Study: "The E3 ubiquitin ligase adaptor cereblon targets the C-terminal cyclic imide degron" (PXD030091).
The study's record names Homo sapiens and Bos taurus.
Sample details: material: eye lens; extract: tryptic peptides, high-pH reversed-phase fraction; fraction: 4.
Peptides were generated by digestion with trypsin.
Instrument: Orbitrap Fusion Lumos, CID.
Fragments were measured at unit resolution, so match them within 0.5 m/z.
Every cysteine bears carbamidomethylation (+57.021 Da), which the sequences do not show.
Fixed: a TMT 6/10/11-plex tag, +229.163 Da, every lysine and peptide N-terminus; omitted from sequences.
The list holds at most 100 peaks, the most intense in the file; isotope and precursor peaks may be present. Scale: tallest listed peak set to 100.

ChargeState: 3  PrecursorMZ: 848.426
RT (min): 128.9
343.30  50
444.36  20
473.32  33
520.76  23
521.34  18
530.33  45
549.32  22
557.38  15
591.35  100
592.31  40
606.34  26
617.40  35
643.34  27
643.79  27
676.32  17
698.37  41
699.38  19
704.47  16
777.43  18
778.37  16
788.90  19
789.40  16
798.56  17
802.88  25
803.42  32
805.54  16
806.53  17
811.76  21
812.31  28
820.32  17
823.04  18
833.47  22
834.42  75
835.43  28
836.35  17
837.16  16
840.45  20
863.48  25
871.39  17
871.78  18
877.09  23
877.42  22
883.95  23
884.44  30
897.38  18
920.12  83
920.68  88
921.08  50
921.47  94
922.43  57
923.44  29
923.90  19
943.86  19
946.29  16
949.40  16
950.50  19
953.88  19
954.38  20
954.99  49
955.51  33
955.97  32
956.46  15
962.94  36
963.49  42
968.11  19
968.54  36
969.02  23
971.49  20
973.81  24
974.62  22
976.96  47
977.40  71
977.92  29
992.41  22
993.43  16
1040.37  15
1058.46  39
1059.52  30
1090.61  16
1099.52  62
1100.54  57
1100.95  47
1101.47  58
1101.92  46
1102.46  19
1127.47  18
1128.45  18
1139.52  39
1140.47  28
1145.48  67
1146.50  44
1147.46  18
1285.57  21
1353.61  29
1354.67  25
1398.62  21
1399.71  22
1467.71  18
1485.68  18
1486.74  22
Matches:
- LPEEWSQWLSHSGWPGYVR (99%)
Modifications: only the fixed ones
Elemental formula: C117[13C]4H168N29[15N]O31
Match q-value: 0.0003
From protein: Heat shock protein beta-1 (HSPB1, Q3T149)
Protein's organism: Bos taurus
Precursor neutral mass: 2542.256 Da
Order not fixed by the main ion series: P2-E4, P15-R19
Peak assignments:
| m/z | ion |
|---|---|
| 591.35 | y5 |
| 921.47 | y8 |
| 834.42 | y7 |
| 977.40 | b14 2+ |
| 1145.48 | y10 |
| 1099.52 | b7 |
| 1101.47 | y18 2+ |
| 922.43 | y8 M+1 |
| 343.30 | b1 |
| 1146.50 | y10 M+1 |
| 698.37 | b4 |
| 592.31 | y5 M+1 |
| 1058.46 | y9 |
| 884.44 | b5 |
| 1059.52 | y9 M+1 |
| 835.43 | y7 M+1 |
| 802.88 | b11-H2O 2+ |
| 883.95 | b13 2+ |
| 1399.71 | b9 M+1 |
| 1398.62 | b9 |
| 1285.57 | b8 |
| 971.49 | b6 |
| 968.11 | b14-H2O 2+ |
| 699.38 | b4 M+1 |
| 923.90 | y15 2+ |
| 1485.68 | b10 |
| 1467.71 | b10-H2O |
| 777.43 | y6 |